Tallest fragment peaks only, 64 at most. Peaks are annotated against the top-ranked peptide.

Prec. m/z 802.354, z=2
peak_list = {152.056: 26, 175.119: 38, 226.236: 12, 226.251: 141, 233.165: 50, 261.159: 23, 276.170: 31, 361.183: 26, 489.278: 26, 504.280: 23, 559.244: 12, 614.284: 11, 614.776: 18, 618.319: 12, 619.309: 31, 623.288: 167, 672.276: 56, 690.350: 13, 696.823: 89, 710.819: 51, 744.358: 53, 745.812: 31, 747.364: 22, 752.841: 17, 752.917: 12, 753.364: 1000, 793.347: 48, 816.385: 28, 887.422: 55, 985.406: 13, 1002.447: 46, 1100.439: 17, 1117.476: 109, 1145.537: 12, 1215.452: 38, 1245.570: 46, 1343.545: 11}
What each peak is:
- 175.119: y1
- 361.183: y3
- 489.278: y4
- 618.319: y5
- 747.364: y6
- 985.406: y8
- 1215.452: y10
- 1343.545: y11
- 672.276: y11^2+
- 745.812: y12^2+
- 261.159: b2
- 504.280: b4
- 619.309: b5
- 690.350: b6
- 816.385: y7-H3PO4
- 887.422: y8-H3PO4
- 1002.447: y9-H3PO4
- 1117.476: y10-H3PO4
- 559.244: y10-H3PO4^2+
- 1245.570: y11-H3PO4
- 623.288: y11-H3PO4^2+
- 696.823: y12-H3PO4^2+
- 1145.537: b10-H3PO4
- 233.165: a2
- 753.364: p-H3PO4^2+
- 793.347: p-H2O^2+
- 276.170: int. FK
Candidates, best first:
1) IFKDDAS(ph)EEKGER: 99%
PTMs: phosphorylation on S7 | Calculated mass: 1602.6927 Da | Bonds covered: 11 of 12 | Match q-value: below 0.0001 | Source protein: T-complex protein 1 subunit beta (CCT2, Q940P8) | Position in protein: 6-18 | Protein's organism: Arabidopsis thaliana | Order not shown by the fragments: G11-E12

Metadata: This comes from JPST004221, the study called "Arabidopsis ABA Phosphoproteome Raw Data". The sample was sourced from Arabidopsis thaliana. The sample: strain: Col-0; genotype: wild type; material: root; treatment: abscisic acid (ABA); dose: 50 µM; time: 0 min; extract: phosphopeptide enrichment (HAMMOC). The digest was prepared with trypsin. Recorded with HCD fragmentation (instrument: Q Exactive).